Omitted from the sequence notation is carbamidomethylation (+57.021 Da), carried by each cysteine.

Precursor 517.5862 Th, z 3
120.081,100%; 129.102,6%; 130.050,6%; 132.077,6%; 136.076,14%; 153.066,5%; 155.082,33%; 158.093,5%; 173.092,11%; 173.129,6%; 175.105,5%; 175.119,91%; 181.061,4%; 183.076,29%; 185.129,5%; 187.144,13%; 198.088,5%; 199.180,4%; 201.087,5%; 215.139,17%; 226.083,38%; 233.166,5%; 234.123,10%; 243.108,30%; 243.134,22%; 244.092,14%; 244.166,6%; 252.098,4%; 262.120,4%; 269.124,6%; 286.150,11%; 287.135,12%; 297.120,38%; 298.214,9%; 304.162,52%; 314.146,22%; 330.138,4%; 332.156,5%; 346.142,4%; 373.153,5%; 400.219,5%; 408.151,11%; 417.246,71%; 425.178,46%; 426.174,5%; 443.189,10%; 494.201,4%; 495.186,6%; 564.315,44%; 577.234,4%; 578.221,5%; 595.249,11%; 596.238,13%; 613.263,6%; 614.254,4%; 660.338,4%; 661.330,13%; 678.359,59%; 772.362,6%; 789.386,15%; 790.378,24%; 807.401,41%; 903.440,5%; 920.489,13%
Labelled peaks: 120.081 = immonium F; 175.119 = y1; 417.246 = y3; 678.359 = y5; 304.162 = y2; 425.178 = b4-H2O; 564.315 = y4; 807.401 = y6; 297.120 = b3-H2O; 226.083 = int. EN-H2O; 243.108 = int. NQ; 183.076 = b2-H2O; 790.378 = y6-NH3; 243.134 = int. LE; 314.146 = int. ANQ; 215.139 = int. TL; 789.386 = y6-H2O; 244.092 = int. EN; 661.330 = y5-NH3; 920.489 = y7; 187.144 = int. TL-CO; 287.135 = a3; 286.150 = y2-H2O; 173.092 = a2; 443.189 = b4; 234.123 = int. NF-CO; 613.263 = b6-H2O; 201.087 = b2; 400.219 = y3-NH3; 158.093 = y1-NH3; 262.120 = int. NF
Possible identities:
* EANQSTLENFLER, very high
Modified residues: none
Molecular formula: C65H103N19O25
Error: -0.3 ppm
Matched intensity: 79%
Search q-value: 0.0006
Protein's organism: Homo sapiens
Order not shown by the fragments: E1-A2, N3-Q4, S5-T6

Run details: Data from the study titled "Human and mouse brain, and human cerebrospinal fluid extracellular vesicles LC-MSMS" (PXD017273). The study covers Homo sapiens and Mus musculus. Sample details: material: cerebrospinal fluid extracellular vesicles; extract: phosphatidylserine affinity capture (MagCapture), in-gel digestion. Proteins were cut into peptides with trypsin. The instrument was Q Exactive HF, and the fragmentation method was HCD.